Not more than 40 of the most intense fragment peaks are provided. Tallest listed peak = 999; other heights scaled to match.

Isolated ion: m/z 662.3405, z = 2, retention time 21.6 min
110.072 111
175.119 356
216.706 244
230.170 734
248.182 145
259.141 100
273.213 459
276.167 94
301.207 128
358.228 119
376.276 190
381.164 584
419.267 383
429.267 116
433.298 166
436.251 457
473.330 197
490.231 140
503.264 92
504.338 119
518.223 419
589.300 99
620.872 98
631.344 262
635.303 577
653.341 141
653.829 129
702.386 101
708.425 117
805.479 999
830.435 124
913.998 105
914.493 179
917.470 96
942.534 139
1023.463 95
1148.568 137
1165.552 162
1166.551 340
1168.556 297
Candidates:
1) [TMT6plex]-AQC[Carbamidomethyl]IQSMTR	almost certain, 99%
Mods: a TMT 6/10/11-plex tag on the N-terminus and carbamidomethylation on C3
Calculated mass: 1322.6638 Da
Intensity explained: 29%
Fragment matches:
| m/z | ion |
|---|---|
| 175.119 | y1 |
| 230.170 | whole tag |
| 259.141 | y2-NH3 |
| 273.213 | a1 |
| 276.167 | y2 |
| 301.207 | b1 |
| 429.267 | b2 |
| 589.300 | b3 |
| 653.341 | p-H2O^2+ |
| 653.829 | p-NH3^2+ |
| 702.386 | b4 |
| 830.435 | b5 |
| 917.470 | b6 |
| 1023.463 | y8 |

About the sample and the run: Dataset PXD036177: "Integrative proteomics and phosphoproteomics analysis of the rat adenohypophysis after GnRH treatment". Source species: Rattus norvegicus. Experimental condition: material: adenohypophysis; multiplexed conditions: negative control and GnRH (gonadorelin) treated. enzyme=trypsin. How were the spectra acquired? On Q Exactive HF, using HCD.